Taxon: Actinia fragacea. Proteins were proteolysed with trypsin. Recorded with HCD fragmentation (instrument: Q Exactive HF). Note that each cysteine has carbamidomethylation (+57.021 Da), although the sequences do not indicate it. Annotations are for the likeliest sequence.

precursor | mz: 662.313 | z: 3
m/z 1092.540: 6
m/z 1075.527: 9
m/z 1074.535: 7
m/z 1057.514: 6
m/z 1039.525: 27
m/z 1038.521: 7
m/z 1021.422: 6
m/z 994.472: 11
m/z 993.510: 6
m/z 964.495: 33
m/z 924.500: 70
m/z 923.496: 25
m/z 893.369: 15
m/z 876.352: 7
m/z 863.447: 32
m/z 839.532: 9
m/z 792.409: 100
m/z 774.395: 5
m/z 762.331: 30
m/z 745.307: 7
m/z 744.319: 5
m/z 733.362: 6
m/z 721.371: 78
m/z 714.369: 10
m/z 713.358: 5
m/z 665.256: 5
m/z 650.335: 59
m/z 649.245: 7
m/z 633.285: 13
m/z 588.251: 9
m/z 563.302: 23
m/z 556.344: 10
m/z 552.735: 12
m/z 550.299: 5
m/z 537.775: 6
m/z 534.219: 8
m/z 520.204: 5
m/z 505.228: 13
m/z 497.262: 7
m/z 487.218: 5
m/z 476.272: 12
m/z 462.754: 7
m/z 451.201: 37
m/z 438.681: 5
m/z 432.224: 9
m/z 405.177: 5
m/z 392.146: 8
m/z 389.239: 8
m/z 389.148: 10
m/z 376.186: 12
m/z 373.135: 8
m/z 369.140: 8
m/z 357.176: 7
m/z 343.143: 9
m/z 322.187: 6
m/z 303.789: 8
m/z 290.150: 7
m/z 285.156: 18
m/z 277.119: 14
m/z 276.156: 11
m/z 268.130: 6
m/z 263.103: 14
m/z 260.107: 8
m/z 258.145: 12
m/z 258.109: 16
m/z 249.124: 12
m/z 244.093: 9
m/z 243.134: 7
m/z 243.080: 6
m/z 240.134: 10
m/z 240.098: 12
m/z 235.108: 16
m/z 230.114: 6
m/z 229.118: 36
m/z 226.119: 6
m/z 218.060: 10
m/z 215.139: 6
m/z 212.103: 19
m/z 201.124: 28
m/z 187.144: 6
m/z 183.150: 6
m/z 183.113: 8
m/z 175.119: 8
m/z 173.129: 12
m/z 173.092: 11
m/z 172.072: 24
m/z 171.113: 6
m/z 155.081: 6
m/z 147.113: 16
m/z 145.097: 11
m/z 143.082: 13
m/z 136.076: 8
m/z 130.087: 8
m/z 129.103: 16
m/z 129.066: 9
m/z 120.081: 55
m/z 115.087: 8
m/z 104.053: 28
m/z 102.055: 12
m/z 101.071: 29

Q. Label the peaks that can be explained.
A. imm. Q (101.071), imm. E (102.055), imm. M (104.053), internal AA-CO (115.087), imm. F (120.081), y1-H2O (129.103), y1-NH3 (130.087), internal AA (143.082), internal TA-CO (145.097), y1 (147.113), internal TA-H2O (155.081), internal TA (173.092), a2 (201.124), internal QT-H2O (212.103), internal LE-CO (215.139), b2 (229.118), internal QT (230.114), internal DF-CO (235.108), internal EQ-H2O (240.098), internal LE (243.134), internal FE-CO (249.124), internal EQ (258.109), y2-H2O (258.145), internal MQ (260.107), internal DF (263.103), y2 (276.156), internal FE (277.119), b3 (376.186), internal QEM (389.148), y3 (389.239), internal DFE (392.146), internal FEQ (405.177), y9++ (432.224), y4 (476.272), b4-H2O (487.218), b4 (505.228), internal DFEQ (520.204), internal FEQE (534.219), y11-H2O++ (537.775), y5 (563.302), b5 (633.285), y6 (650.335), y7 (721.371), b6-H2O (744.319), b6-NH3 (745.307), b6 (762.331), y8-H2O (774.395), y8 (792.409), y9 (863.447), b7-NH3 (876.352), b7 (893.369), y10 (964.495), b8 (1021.422), y11-H2O (1074.535), y11-NH3 (1075.527), y11 (1092.540)

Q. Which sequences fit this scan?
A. {"LDFEQEMQTAAASSSLEK": "confident, 99%"}